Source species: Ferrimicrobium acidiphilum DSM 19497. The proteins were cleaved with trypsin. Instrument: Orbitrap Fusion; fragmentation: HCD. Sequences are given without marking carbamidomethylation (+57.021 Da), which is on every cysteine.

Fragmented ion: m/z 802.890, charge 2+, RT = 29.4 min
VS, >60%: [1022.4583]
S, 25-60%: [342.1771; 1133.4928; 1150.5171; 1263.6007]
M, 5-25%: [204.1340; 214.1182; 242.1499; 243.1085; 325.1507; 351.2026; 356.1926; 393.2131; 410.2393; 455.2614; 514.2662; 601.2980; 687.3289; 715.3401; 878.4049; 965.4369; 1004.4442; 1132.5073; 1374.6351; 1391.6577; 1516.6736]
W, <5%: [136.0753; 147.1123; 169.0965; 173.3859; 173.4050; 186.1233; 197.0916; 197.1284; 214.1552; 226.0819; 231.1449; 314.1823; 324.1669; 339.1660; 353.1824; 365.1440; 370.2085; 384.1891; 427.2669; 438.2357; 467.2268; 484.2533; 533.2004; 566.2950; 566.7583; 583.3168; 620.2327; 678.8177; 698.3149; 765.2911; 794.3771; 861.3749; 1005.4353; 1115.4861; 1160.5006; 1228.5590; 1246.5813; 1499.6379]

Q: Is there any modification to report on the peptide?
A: No, none.

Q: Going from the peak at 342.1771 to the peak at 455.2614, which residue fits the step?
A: For a gap of 113.0843, the match is leucine or isoleucine (L/I), with residue mass 113.0841.

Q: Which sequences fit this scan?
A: VNQLQGSYNSYFGK
Assignment confidence: 0.99

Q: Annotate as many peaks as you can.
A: 136.0753 immonium Y; 147.1123 y_1+; 186.1233 a_2+; 197.0916 b_2-NH3+; 204.1340 y_2+; 214.1182 b_2+; 214.1552 internal QL-CO; 242.1499 internal QL; 243.1085 internal NQ; 314.1823 a_3+; 324.1669 b_3-H2O+; 325.1507 b_3-NH3+; 342.1771 b_3+; 351.2026 y_3+; 356.1926 internal NQL; 365.1440 internal SYN; 370.2085 internal QLQ; 427.2669 a_4+; 438.2357 b_4-NH3+; 455.2614 b_4+; 484.2533 internal NQLQ; 514.2662 y_4+; 566.2950 b_5-NH3+; 566.7583 y_10-H2O++; 583.3168 b_5+; 601.2980 y_5+; 687.3289 y_12-H2O++; 698.3149 y_6-NH3+; 715.3401 y_6+; 794.3771 precursor-NH3++; 861.3749 y_7-NH3+; 878.4049 y_7+; 965.4369 y_8+; 1004.4442 y_9-H2O+; 1005.4353 y_9-NH3+; 1022.4583 y_9+; 1132.5073 y_10-H2O+; 1133.4928 y_10-NH3+; 1150.5171 y_10+; 1246.5813 y_11-NH3+; 1263.6007 y_11+; 1374.6351 y_12-NH3+; 1391.6577 y_12+

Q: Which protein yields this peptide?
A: Penicillin-binding protein PbpB (pbpB1, A0A0D8FXR8), residues 258 to 271.

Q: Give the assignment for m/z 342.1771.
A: That's b_3+ at m/z 342.1771, in other words the first 3 residues (VNQ), charge 1+.